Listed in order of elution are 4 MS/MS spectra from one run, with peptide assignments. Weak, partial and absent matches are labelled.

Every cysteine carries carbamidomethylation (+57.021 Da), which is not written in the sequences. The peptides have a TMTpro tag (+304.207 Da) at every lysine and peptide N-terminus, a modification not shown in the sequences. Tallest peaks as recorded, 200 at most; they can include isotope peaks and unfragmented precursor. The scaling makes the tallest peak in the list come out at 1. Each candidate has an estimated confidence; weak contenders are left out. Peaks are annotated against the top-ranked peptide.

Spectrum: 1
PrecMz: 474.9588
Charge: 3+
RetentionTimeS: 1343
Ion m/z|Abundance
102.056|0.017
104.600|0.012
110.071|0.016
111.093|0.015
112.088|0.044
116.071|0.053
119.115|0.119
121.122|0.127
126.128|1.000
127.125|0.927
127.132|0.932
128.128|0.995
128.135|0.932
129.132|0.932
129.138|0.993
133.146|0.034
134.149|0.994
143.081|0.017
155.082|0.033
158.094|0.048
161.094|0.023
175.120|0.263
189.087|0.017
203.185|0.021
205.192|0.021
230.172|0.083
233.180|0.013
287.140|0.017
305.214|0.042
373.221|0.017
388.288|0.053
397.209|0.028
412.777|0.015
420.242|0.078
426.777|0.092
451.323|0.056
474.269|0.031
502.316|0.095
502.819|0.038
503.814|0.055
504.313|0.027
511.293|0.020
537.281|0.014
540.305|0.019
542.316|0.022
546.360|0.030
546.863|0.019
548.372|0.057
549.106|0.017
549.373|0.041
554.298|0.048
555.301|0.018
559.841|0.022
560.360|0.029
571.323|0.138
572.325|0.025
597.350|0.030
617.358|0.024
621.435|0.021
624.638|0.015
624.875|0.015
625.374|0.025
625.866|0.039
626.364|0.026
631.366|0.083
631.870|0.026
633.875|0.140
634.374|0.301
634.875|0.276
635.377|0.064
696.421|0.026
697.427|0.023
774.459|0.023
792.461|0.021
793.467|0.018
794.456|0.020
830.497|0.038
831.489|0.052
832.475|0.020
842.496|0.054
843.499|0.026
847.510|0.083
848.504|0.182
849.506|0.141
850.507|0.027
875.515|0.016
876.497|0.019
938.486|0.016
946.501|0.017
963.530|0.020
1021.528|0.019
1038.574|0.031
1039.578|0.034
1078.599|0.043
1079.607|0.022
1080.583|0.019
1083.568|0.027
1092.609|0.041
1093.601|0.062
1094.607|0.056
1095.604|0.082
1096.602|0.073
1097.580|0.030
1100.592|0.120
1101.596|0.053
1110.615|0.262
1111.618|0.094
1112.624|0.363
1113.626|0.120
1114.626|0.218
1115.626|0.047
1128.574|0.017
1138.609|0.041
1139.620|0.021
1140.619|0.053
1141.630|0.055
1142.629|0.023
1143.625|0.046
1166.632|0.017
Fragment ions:
mz,ion
175.120,y1
571.323,y5
502.316,y6^2+
420.242,b1
426.777,b2^2+
503.814,b4^2+
560.360,b5^2+
624.875,b6^2+
158.094,y1-NH3
554.298,y5-NH3
102.056,E immonium
112.088,R-NH3 immonium
305.214,intact tag
126.128,tag reporter
127.125,tag reporter
127.132,tag reporter
128.128,tag reporter
128.135,tag reporter
129.132,tag reporter
129.138,tag reporter
133.146,tag reporter
134.149,tag reporter
502.819,y6^2+ iso1
504.313,b4^2+ iso1
555.301,y5-NH3 iso1
572.325,y5 iso1
Possible identities:
1. DKPGLER (fair)

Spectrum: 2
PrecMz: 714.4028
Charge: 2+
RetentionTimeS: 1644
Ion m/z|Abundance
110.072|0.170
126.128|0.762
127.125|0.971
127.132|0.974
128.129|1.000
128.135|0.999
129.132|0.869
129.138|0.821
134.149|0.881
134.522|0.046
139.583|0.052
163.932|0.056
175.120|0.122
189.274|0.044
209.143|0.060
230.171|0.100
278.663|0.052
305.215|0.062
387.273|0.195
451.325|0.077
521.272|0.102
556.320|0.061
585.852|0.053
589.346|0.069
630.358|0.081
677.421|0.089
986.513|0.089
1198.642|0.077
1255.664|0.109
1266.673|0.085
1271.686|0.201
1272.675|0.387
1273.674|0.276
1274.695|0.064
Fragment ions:
mz,ion
175.120,y1
387.273,y3
630.358,y5
556.320,b2
521.272,b6^2+
110.072,H immonium
305.215,intact tag
126.128,tag reporter
127.125,tag reporter
127.132,tag reporter
128.129,tag reporter
128.135,tag reporter
129.132,tag reporter
129.138,tag reporter
134.149,tag reporter
Possible identities:
1. HNLEQDLVR (fair)

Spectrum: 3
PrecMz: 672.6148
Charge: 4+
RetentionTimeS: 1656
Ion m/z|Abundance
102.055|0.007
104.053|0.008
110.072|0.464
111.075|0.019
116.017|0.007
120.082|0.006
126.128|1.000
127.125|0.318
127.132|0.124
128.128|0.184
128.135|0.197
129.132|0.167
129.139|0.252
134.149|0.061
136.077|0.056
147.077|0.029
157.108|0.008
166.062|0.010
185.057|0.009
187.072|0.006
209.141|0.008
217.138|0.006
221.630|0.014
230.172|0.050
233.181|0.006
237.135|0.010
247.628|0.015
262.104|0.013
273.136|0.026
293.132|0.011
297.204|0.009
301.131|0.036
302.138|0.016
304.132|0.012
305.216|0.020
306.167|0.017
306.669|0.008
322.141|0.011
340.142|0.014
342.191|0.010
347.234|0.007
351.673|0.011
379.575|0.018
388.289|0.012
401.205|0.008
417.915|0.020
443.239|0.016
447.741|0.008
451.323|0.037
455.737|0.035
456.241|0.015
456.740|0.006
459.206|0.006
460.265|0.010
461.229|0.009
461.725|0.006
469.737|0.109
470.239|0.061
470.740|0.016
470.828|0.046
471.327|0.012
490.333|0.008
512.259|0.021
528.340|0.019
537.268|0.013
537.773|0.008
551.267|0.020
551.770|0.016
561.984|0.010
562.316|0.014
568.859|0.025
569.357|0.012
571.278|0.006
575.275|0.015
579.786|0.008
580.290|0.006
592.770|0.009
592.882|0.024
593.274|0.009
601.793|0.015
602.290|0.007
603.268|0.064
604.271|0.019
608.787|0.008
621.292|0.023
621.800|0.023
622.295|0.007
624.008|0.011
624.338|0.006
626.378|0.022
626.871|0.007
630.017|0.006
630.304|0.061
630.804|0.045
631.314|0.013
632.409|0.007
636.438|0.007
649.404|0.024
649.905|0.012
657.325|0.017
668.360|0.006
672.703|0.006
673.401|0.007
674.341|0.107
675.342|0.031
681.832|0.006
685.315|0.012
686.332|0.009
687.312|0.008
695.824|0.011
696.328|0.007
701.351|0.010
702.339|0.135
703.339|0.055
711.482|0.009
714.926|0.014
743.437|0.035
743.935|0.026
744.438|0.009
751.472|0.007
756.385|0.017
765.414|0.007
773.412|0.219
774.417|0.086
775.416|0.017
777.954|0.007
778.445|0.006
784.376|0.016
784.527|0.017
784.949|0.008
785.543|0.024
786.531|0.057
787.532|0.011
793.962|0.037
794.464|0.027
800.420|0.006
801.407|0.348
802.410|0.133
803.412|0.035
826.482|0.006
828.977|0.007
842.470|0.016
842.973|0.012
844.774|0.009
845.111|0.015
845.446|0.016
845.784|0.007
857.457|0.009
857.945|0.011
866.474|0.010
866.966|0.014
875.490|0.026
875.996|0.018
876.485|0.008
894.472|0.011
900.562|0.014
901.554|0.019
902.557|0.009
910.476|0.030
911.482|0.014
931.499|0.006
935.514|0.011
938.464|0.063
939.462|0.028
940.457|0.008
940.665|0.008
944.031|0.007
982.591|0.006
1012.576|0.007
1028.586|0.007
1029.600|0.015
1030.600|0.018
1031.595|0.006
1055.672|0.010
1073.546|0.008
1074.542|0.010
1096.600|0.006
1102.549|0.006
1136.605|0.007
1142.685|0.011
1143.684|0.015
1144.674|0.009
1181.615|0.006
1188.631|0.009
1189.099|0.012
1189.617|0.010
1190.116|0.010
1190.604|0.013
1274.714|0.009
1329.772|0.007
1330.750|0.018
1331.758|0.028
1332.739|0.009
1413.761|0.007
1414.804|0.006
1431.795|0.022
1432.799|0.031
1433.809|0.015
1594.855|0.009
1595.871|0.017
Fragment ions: no assignments
Possible identities: no confident match

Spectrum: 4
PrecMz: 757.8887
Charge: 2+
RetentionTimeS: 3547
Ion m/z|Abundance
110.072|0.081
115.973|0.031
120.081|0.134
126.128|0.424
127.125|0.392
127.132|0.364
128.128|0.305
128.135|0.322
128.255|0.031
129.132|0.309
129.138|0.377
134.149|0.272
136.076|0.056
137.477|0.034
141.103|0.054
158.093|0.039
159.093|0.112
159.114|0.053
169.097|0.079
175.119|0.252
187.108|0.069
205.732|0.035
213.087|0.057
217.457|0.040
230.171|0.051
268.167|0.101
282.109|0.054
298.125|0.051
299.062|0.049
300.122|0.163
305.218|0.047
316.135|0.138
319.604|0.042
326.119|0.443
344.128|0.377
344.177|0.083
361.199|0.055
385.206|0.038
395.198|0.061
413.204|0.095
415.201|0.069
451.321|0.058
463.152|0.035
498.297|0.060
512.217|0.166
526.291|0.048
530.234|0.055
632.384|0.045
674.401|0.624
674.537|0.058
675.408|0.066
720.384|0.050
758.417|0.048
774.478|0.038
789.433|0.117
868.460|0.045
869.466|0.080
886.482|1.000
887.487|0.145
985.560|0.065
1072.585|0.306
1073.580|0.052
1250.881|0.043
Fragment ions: no assignments
Possible identities: unidentified

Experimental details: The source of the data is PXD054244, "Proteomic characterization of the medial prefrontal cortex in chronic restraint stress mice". Sampled organism(s): Mus musculus. Recorded for this sample: material: medial prefrontal cortex. Protease used: trypsin. The mass spectrometer used for acquisition was Orbitrap Fusion Lumos.